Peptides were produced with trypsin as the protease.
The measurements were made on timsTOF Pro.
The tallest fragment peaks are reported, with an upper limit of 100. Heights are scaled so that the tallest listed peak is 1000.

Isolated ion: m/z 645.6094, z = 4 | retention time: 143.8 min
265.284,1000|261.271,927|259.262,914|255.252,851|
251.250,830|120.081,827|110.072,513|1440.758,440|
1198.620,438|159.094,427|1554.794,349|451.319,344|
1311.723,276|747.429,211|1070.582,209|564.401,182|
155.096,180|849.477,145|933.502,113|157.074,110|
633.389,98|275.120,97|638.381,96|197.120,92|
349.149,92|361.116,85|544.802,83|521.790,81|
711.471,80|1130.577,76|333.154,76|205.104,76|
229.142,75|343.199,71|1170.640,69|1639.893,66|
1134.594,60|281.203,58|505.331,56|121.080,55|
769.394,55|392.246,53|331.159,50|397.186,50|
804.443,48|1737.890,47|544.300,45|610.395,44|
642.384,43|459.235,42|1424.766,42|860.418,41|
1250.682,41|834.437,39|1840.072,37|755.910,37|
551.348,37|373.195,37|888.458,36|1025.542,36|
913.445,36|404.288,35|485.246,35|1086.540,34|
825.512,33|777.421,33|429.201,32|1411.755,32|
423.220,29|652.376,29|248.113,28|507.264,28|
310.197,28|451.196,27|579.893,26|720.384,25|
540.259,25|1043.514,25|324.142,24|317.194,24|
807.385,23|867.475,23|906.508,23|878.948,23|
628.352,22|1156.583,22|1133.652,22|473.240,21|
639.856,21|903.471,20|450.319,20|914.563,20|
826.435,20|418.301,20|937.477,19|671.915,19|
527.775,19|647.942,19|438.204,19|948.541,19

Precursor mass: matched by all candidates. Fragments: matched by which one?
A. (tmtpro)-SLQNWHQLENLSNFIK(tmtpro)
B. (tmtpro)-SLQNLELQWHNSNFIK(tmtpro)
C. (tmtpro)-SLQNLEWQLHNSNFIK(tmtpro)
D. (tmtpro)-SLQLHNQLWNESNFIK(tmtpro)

Answer: A
How many b and y ions match? 15 for A, 10 for B, 10 for C and 8 for D.

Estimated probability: 99%
Marked peaks: 120.081 -> imm F, 110.072 -> imm H, 1440.758 -> b9, 1198.620 -> b7, 159.094 -> imm W, 1554.794 -> b10, 451.319 -> y1, 1311.723 -> b8, 747.429 -> b4, 1070.582 -> b6, 564.401 -> y2, 933.502 -> b5, 633.389 -> b3, 349.149 -> SNF internal, 711.471 -> y3, 505.331 -> b2, 769.394 -> b10-NH3²⁺, 392.246 -> b1, 1737.890 -> b12-NH3, 1250.682 -> y8-H2O, 834.437 -> b11²⁺, 825.512 -> y4